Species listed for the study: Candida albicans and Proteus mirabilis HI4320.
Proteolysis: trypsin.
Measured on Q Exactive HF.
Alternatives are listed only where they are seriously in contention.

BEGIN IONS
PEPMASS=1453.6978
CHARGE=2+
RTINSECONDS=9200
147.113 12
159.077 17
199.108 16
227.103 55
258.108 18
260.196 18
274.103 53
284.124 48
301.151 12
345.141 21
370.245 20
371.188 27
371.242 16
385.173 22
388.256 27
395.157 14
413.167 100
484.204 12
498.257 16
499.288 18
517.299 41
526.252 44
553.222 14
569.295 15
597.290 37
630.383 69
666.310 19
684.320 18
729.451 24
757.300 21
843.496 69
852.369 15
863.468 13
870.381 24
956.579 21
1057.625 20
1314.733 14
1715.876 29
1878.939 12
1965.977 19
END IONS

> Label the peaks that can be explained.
[(147.11, "y1"), (260.20, "y2"), (388.26, "y3"), (517.30, "y4"), (630.38, "y5"), (729.45, "y6"), (843.50, "y7"), (956.58, "y8"), (1057.63, "y9"), (1314.73, "y11"), (1715.88, "y15"), (1878.94, "y16"), (1965.98, "y17"), (159.08, "b2"), (274.10, "b3"), (345.14, "b4"), (757.30, "b8"), (870.38, "b9"), (370.25, "y3-H2O"), (499.29, "y4-H2O"), (553.22, "b6-H2O"), (852.37, "b9-H2O"), (199.11, "PE-CO internal"), (227.10, "PE internal"), (258.11, "EQ internal"), (284.12, "DAP internal"), (413.17, "DAPE internal"), (526.25, "PEGEL internal"), (597.29, "PEGELA internal")]

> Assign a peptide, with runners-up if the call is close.
1. SADAPEGELASYGNTEEQTINVLEQIK [99%]

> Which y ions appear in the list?
y1, y2, y3, y4, y5, y6, y7, y8, y9, y11, y15, y16 and y17.